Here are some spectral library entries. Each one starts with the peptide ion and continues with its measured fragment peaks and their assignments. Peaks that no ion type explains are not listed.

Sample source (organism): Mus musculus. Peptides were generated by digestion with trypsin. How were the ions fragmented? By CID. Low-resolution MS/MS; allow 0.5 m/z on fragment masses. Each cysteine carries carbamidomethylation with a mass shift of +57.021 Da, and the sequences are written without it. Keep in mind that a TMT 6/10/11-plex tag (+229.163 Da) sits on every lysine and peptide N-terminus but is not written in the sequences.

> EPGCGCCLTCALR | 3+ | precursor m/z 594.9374
175.1  111 <y1>
288.2  169 <y2>
359.2  297 <y3 or b1>
445.6  150 <b6^2>
447.3  175 <y7^2>
519.2  372 <y4>
525.7  221 <b7^2>
527.3  92 <y8^2>
555.7  187 <y9^2>
582.2  435 <b8^2>
588.8  863 <precursor-H2O^3>
620.1  559 <y5>
632.6  525 <b9^2>
673.1  126 <b4>
712.6  107 <b10^2 or y12^2>
733.4  170 <y6>
748.2  567 <b11^2>
804.8  999 <b12^2>
893.3  205 <y7>
Certainty: very high

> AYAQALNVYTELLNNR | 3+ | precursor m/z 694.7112
289.1  63 <y2>
386.2  63 <y3-NH3>
403.2  492 <y3>
404.2  87 <y3 M+1>
481.4  152 <b7^2>
516.3  247 <y4>
531.0  875 <b8^2>
612.5  286 <b9^2>
618.4  49 <y10^2>
629.2  121 <y5>
630.2  49 <y5 M+1>
663.2  250 <b4>
688.9  201 <precursor-H2O^3>
718.7  579 <b11-H2O^2>
727.6  170 <b11^2>
734.2  98 <b5>
758.2  96 <y6>
784.2  881 <b12^2>
840.8  999 <b13^2>
847.3  58 <b6>
859.2  102 <y7>
1022.3  142 <y8>
1060.4  57 <b8>
Certainty: very high